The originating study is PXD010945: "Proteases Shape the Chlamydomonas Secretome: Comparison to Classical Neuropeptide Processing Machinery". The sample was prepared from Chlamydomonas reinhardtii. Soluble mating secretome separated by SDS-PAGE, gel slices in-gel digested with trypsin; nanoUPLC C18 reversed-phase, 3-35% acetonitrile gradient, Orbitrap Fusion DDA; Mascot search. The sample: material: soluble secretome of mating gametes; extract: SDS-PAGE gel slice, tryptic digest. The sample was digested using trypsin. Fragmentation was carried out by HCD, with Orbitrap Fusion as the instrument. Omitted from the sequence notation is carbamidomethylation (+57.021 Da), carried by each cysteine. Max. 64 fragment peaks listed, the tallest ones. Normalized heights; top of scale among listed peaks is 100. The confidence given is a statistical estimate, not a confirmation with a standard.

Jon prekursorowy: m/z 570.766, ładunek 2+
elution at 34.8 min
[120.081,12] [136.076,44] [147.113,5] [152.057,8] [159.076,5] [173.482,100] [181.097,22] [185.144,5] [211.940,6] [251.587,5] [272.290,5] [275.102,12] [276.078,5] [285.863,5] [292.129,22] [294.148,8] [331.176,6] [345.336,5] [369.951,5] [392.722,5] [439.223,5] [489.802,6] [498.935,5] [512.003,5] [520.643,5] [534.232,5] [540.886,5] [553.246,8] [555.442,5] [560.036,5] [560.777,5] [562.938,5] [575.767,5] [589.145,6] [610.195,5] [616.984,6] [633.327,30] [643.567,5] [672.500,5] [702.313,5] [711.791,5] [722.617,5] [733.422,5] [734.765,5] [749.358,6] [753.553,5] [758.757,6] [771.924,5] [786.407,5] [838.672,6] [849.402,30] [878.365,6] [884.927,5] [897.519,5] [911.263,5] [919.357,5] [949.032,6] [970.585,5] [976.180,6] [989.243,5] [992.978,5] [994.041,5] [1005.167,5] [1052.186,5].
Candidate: YQTDPEIM[+15.9949]K
Match confidence: 99%
Runners-up: nothing close
Modified residues: oxidation on M8
Explained intensity: 26%
Order not fixed by the main ion series: Y1-Q2, T3-D4, P5-I7
Fragment matches: 136.076 [imm. Y], 147.113 [y1], 275.102 [b2-17], 292.129 [b2], 294.148 [y2], 633.327 [y5], 849.402 [y7]